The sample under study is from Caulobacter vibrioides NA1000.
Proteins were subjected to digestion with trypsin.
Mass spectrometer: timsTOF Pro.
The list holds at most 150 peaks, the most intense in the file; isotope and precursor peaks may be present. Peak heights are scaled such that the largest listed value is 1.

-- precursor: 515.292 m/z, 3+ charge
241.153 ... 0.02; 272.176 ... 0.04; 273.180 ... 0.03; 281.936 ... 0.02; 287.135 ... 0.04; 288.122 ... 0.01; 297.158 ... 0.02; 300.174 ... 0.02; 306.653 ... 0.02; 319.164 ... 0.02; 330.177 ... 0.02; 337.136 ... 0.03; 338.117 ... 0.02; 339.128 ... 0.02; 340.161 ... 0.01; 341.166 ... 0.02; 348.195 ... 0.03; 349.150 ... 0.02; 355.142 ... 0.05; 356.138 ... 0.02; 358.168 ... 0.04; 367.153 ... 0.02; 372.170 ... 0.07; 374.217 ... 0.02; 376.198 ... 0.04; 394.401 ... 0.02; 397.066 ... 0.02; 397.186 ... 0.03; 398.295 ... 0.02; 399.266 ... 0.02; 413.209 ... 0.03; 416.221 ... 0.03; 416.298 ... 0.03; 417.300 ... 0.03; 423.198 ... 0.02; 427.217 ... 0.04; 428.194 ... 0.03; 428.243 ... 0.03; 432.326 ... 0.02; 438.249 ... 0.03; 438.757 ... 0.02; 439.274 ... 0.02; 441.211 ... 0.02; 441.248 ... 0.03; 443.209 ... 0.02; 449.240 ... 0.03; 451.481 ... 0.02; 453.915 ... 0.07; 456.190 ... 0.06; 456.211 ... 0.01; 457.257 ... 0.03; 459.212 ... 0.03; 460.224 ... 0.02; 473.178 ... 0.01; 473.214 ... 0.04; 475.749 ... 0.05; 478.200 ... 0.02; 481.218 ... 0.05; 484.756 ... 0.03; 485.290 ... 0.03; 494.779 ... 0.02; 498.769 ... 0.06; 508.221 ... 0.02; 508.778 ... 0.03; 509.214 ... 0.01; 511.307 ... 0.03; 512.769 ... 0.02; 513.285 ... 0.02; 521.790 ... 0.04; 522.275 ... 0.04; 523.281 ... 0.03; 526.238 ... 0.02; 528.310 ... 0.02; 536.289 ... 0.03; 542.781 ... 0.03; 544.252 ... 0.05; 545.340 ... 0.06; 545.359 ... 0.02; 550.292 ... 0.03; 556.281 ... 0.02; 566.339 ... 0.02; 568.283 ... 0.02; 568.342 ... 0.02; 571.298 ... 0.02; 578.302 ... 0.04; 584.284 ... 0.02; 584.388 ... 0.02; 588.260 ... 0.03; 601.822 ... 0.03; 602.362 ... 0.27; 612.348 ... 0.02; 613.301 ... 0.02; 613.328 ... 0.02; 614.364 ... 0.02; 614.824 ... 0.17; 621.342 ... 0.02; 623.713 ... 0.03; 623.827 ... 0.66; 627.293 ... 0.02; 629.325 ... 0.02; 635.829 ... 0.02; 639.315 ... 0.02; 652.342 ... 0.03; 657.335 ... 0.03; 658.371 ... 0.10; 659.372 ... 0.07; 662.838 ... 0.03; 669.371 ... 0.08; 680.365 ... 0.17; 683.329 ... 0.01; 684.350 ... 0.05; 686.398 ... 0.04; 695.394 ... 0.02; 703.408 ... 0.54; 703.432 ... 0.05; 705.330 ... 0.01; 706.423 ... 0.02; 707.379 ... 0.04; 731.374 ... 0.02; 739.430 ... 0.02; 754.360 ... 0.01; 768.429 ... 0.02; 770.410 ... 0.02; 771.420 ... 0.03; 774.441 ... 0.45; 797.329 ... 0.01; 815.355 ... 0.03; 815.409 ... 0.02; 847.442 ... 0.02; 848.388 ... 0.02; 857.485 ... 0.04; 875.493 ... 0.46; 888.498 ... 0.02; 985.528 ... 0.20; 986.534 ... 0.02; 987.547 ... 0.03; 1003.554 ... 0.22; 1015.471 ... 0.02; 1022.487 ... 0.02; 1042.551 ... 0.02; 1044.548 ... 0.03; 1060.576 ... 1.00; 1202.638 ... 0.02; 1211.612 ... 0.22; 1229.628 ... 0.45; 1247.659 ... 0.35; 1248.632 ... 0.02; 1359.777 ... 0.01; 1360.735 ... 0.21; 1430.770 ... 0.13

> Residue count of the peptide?
It contains 14 residues.

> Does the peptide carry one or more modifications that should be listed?
The answer is no.

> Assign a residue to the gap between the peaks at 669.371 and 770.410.
The gap is 101.039, which matches threonine (T), residue mass 101.048.

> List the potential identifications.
{"LAIWGQTATGELKR": "almost certain"}

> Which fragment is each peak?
{"1060.576": "y10", "623.827": "y11^2+", "703.408": "y6", "875.493": "y8", "774.441": "y7", "1229.628": "y11-NH3", "602.362": "y5", "1003.554": "y9", "680.365": "y12^2+", "614.824": "y11-H2O^2+", "1430.770": "y13", "669.371": "b6", "453.915": "y12^3+", "545.340": "y4", "287.135": "internal GQT", "857.485": "y8-H2O", "522.275": "y10-NH3^2+", "707.379": "y13-NH3^2+", "521.790": "y10-H2O^2+", "473.214": "internal WGQT", "416.298": "y3", "438.249": "y8^2+", "416.221": "y11^3+", "652.342": "b6-NH3", "399.266": "y3-NH3", "1042.551": "y10-H2O", "770.410": "b7", "528.310": "y4-NH3"}